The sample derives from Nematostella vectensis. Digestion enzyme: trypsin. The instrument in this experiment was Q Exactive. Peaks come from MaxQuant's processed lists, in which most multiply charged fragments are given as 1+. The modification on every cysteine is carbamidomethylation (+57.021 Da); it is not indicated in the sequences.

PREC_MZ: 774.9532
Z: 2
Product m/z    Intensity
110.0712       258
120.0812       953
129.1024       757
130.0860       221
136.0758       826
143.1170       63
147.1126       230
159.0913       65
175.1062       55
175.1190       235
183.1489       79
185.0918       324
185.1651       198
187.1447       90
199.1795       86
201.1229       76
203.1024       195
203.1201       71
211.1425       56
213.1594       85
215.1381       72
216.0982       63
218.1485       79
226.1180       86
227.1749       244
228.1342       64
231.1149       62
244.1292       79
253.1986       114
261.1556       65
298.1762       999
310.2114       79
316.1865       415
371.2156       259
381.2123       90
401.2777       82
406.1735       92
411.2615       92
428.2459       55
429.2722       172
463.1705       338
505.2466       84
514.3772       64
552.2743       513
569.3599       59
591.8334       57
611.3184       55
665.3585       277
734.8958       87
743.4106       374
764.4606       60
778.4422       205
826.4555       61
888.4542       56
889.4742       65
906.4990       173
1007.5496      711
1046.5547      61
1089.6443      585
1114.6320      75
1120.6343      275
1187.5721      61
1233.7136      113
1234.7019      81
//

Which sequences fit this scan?
TTIILTQLIGNYAK (prob. 99%)

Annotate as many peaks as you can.
| m/z | ion |
|---|---|
| 298.1762 | b3-H2O |
| 136.0758 | immonium Y |
| 129.1024 | y1-H2O |
| 1007.5496 | y9 |
| 552.2743 | y5 |
| 316.1865 | b3 |
| 185.0918 | b2-H2O |
| 665.3585 | y6 |
| 1120.6343 | y10 |
| 227.1749 | internal II |
| 147.1126 | y1 |
| 130.0860 | y1-NH3 |
| 778.4422 | y7 |
| 203.1024 | b2 |
| 906.4990 | y8 |
| 429.2722 | b4 |
| 1233.7136 | y11 |
| 406.1735 | internal GNYA |
| 411.2615 | b4-H2O |
| 381.2123 | y3 |
| 187.1447 | internal TI-CO |
| 199.1795 | internal II-CO |
| 401.2777 | a4 |
| 218.1485 | y2 |
| 201.1229 | y2-NH3 |
| 215.1381 | internal TI |
| 889.4742 | y8-NH3 |
| 175.1062 | a2 |

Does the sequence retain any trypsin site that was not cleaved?
None present.

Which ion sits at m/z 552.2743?
It is y5 at m/z 552.2743: the last 5 residues (GNYAK), charge 1+.